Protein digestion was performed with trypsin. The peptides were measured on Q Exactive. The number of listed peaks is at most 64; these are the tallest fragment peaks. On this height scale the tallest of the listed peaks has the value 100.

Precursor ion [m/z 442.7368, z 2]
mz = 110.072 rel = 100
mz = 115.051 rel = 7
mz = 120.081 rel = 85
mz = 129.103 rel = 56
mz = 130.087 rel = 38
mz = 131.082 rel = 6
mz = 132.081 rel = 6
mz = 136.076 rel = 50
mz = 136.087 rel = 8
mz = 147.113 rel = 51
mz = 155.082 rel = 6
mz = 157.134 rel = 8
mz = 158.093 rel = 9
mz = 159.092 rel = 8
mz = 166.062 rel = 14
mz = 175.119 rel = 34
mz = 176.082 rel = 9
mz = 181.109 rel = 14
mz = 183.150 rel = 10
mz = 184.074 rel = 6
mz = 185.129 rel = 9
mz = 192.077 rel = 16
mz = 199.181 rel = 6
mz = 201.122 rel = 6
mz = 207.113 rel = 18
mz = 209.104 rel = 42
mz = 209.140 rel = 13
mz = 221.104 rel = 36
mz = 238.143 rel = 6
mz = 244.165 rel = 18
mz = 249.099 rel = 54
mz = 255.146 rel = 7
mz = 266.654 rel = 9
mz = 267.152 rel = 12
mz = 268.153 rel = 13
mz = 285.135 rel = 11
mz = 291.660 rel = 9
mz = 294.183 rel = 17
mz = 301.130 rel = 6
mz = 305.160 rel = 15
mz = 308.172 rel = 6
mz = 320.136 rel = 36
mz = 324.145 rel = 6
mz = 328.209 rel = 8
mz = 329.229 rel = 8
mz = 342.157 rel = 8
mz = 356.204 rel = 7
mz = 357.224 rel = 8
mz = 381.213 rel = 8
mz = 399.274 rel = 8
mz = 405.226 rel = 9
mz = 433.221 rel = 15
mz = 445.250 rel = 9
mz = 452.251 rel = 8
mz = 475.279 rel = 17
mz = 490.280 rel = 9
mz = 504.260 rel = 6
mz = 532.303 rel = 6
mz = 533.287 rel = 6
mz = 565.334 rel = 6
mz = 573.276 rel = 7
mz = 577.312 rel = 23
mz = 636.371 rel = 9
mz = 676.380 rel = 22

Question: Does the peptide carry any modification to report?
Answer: Yes (cyclisation to pyroglutamate on the N-terminus).

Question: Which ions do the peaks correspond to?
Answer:
  110.072 imm H
  120.081 imm F
  129.103 y1-H2O
  249.099 b2
  147.113 y1
  209.104 internal-HA
  130.087 y1-NH3
  320.136 b3
  221.104 a2
  294.183 y2
  433.221 b4
  181.109 internal-HA-CO
  185.129 internal-AL
  636.371 y6
  405.226 a4
  157.134 internal-AL-CO
  381.213 y3
  452.251 y4
  573.276 b6-H2O
  504.260 b5
  565.334 y5

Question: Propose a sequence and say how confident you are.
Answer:
#1 (pyro)-QHALASFK (confidence 0.99)

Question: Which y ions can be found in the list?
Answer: y1, y2, y3, y4, y5 and y6.

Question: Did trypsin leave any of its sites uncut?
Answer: There are none.